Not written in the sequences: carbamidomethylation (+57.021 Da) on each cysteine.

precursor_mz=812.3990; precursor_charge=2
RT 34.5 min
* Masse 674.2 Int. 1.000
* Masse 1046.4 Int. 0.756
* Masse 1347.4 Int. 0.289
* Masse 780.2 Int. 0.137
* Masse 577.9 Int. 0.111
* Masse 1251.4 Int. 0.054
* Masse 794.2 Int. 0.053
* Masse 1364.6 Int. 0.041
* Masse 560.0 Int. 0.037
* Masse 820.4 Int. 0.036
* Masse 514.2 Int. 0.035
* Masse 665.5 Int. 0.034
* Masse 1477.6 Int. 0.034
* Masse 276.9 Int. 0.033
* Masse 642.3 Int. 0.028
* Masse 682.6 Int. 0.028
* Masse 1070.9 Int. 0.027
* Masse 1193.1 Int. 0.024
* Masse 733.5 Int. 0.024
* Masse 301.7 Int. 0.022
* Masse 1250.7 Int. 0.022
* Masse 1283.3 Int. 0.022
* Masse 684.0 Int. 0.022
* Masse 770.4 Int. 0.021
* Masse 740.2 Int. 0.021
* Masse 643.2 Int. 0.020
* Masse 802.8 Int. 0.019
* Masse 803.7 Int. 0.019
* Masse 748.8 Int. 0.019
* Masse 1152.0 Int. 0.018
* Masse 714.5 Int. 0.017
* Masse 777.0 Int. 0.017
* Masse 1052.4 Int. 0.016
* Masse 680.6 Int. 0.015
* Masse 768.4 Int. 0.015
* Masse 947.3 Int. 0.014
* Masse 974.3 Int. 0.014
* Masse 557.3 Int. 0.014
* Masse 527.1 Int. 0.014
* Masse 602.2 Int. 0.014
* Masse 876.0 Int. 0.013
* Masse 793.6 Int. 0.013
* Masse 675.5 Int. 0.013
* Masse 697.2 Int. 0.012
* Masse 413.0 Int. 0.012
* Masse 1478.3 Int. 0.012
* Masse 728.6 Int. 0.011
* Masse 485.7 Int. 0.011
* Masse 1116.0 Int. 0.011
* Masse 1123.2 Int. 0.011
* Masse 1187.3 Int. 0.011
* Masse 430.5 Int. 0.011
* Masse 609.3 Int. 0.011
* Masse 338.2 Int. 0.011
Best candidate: M[Oxidation]EPGM[Oxidation]PESFNVLIK
Match confidence: 99%
Calculated monoisotopic mass: 1622.7684 Da
Precursor error: +9.3 ppm
Bond coverage: 8 of 13
Precursor neutral mass: 1622.783 Da
Order not shown by the fragments: M1-E2, G4-M5, P6-E7, F9-V11
Fragment ions:
276.9  b2
560.0  b5-H2O
577.9  b5
665.5  y12-H2O++
674.2  y12++
733.5  y6
820.4  y7
1046.4  y9
1250.7  y11
1251.4  b11
1347.4  y12 or b12-NH3
1364.6  b12
1477.6  b13

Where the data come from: The protease here was trypsin. Tandem mass spectra were obtained on LTQ Orbitrap by means of CID fragmentation. Fragment tolerance: 0.5 m/z.